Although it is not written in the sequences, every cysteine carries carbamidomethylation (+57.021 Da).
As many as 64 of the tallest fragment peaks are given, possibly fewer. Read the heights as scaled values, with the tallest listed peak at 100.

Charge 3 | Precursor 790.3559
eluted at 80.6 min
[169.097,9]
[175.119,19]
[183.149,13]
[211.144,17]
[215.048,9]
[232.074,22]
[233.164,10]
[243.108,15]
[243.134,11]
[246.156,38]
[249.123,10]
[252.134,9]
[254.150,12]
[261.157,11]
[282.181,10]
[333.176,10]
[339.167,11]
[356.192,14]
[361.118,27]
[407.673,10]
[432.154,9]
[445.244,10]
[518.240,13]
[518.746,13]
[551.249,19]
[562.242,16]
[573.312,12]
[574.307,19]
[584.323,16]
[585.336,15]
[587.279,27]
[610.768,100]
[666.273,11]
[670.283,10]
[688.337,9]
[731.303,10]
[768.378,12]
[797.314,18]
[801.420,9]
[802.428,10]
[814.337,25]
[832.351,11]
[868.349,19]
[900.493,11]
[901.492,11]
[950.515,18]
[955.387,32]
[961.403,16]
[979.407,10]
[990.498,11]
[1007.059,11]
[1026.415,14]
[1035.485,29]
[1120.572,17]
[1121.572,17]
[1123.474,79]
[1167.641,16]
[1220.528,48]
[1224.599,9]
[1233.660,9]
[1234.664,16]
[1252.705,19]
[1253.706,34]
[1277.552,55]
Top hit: ACEAEGLTFIGPPASAMDSMGEK (99%)
Modifications: only the fixed ones
Chemical formula: C99H157N25O36S3
Precursor mass error: +3.1 ppm
Share of listed intensity explained: 49%
Bond coverage: 16 of 22
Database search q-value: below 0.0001
Protein: Propionyl-CoA carboxylase, alpha subunit (pccA, Q1DDA2)
Taxon: Myxococcus xanthus
Observed mass: 2368.046 Da
Assigned peaks: 169.097 internal PA, 232.074 b2, 249.123 internal TF, 252.134 internal GPP, 333.176 y3, 361.118 b3, 432.154 b4, 551.249 y5, 562.242 y11²⁺, 610.768 y12²⁺, 666.273 y6, 731.303 b7, 797.314 y7, 814.337 b8-H2O, 832.351 b8, 868.349 y8, 955.387 y9, 961.403 b9-H2O, 979.407 b9, 1026.415 y10, 1123.474 y11, 1220.528 y12, 1277.552 y13
Apparently also in the isolation window: QNLITADMVKPGVVVIDVGQNR (3+, m/z 789.43): 175.119 y1, 243.108 b2, 356.192 b3, 573.312 y5, 688.337 y6, 801.420 y7, 900.493 y8, 1252.705 y12

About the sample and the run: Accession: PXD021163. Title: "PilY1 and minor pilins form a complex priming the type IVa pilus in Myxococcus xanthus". The analysed material came from Myxococcus xanthus DK 1622. Recorded for this sample: strain: DK1622 derivative. Enzyme used for proteolysis: trypsin. The instrument was Q Exactive.